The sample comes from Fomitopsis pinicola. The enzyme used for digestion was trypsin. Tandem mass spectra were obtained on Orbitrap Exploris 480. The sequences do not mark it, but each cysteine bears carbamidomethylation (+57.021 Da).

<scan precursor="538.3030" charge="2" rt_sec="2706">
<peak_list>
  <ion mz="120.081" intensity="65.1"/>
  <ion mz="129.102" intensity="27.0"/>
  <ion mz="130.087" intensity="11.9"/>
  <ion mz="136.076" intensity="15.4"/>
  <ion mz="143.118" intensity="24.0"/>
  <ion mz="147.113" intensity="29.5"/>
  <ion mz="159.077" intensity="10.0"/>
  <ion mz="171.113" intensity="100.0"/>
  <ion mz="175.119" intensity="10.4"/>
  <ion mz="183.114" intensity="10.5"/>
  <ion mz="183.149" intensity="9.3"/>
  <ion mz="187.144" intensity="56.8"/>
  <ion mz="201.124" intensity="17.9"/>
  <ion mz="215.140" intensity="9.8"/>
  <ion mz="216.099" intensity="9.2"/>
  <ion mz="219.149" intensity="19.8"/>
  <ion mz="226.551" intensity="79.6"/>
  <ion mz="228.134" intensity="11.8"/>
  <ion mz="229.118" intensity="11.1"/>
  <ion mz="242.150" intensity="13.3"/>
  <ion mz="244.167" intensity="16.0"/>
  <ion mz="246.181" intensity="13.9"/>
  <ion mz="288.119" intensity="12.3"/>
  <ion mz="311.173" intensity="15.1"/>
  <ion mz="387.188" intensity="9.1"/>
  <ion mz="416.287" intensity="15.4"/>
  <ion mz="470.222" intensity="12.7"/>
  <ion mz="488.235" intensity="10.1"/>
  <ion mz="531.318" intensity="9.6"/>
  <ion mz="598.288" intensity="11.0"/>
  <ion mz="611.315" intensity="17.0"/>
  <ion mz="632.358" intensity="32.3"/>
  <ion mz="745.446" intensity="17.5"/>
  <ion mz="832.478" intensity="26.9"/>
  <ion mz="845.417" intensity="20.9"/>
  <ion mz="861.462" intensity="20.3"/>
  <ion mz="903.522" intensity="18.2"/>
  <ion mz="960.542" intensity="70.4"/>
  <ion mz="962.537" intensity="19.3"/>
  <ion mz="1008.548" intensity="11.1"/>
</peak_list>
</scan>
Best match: TLNATIDSLK (60%); or another sequence or form (40%)
Measured neutral mass: 1074.591 Da
Marked peaks:
147.11 → y1
861.46 → y8
215.14 → b2
129.10 → y1-H2O
130.09 → y1-NH3
311.17 → b3-H2O
187.14 → a2